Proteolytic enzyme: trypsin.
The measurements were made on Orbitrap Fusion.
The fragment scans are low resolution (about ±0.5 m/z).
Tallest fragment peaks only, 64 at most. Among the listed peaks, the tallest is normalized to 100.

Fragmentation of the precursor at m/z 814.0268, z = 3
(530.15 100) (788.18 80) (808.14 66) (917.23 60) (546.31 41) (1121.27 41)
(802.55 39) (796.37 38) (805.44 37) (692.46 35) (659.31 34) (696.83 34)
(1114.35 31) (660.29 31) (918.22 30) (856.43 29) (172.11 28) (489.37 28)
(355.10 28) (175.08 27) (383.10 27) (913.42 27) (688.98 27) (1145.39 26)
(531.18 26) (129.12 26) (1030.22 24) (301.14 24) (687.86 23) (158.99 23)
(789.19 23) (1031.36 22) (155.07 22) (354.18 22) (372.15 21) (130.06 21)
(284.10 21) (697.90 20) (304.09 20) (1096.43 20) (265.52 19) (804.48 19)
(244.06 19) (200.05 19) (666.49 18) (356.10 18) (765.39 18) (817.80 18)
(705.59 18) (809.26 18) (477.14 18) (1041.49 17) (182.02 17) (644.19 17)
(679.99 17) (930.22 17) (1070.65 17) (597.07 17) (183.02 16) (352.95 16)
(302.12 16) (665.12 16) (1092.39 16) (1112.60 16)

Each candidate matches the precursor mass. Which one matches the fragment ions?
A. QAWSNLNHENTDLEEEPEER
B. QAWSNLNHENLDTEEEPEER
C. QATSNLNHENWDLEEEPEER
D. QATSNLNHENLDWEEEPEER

Candidate C: QATSNLNHENWDLEEEPEER.

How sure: almost certain
Fragment assignments: 530.15 (y4), 788.18 (y6), 808.14 (prec-H2O^3), 917.23 (y7), 546.31 (b10-H2O^2), 1121.27 (y18^2), 659.31 (y5), 696.83 (b12-H2O^2), 918.22 (y7+i), 856.43 (y13^2), 172.11 (a2), 175.08 (y1), 913.42 (y14^2), 1145.39 (y9), 531.18 (y4+i), 1030.22 (y8), 301.14 (b3), 158.99 (Imm-W), 789.19 (y6+i), 284.10 (b3-NH3), 304.09 (y2), 265.52 (y4^2), 200.05 (b2), 666.49 (y10^2), 817.80 (b14-H2O^2), 705.59 (b12^2), 182.02 (b2-H2O), 1070.65 (y17^2)